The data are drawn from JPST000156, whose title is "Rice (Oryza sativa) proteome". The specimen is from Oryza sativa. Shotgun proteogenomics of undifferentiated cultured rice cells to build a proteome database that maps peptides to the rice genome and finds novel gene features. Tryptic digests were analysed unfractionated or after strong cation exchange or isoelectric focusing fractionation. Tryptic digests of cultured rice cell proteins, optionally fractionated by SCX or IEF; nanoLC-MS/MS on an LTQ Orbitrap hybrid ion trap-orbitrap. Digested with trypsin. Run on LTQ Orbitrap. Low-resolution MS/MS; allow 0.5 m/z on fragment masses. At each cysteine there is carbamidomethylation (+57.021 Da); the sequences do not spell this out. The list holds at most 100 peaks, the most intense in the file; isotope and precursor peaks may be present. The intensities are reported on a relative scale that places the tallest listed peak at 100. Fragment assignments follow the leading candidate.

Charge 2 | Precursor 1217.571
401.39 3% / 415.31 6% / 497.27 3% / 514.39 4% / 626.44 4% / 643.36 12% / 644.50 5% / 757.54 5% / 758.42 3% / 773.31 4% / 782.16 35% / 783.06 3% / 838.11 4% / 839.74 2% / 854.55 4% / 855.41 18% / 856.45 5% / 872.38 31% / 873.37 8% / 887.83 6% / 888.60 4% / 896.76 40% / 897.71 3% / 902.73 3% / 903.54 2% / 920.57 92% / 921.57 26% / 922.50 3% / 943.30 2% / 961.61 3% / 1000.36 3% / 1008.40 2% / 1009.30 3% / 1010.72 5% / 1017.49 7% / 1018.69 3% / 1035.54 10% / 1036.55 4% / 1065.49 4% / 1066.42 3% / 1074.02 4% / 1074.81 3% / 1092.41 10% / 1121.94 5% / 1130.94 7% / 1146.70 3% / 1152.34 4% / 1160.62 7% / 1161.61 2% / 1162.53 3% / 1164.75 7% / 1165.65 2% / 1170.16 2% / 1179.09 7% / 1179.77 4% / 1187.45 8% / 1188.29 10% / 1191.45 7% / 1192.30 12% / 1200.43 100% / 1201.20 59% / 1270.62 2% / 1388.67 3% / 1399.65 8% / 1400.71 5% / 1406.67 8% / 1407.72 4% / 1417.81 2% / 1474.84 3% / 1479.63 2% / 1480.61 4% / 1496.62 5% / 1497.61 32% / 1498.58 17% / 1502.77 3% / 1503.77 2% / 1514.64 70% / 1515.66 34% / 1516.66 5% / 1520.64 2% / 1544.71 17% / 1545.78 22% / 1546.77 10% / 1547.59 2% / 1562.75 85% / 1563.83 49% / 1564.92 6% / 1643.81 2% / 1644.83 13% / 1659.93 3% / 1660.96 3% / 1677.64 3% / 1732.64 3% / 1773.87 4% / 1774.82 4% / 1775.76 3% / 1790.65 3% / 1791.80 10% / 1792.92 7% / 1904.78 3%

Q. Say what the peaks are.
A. y7 = 920.57, y13 = 1562.75, b14 = 1514.64, y13 13C = 1563.83, y16++ = 896.76, y13++ = 782.16, b14 13C = 1515.66, b14-NH3 = 1497.61, b8 = 872.38, y7 13C = 921.57, y13-NH3 = 1545.78, b8-NH3 = 855.41, b14-NH3 13C = 1498.58, y13-H2O = 1544.71, b5 = 643.36, y13-NH3 13C = 1546.77, y16 = 1791.80, y8 = 1035.54, y19++ = 1092.41, b8 13C = 873.37, b13 = 1399.65, y20++ = 1160.62, y16 13C = 1792.92, y9 = 1164.75, b3 = 415.31, b13 13C = 1400.71, b14-H2O = 1496.62, b8-NH3 13C = 856.45, y6 = 757.54, b4 = 514.39, y8 13C = 1036.55, b10 = 1000.36, b17 = 1904.78, y3 = 401.39, b4-NH3 = 497.27, y6 13C = 758.42, b15 = 1677.64, y9 13C = 1165.65, b12 = 1270.62, y11-NH3 = 1417.81

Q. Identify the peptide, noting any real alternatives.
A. {"NHYVEGGDAGNREDYINELIR": "99%"}

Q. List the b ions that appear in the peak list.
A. b3, b4, b5, b8, b10, b12, b13, b14, b15 and b17.

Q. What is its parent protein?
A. Uncharacterized protein (OsJ_26511, A3BQX7), residues 252 to 272; the same sequence is also encoded elsewhere (other genes: 1).

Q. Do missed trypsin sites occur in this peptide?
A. Missed after R12; count 1.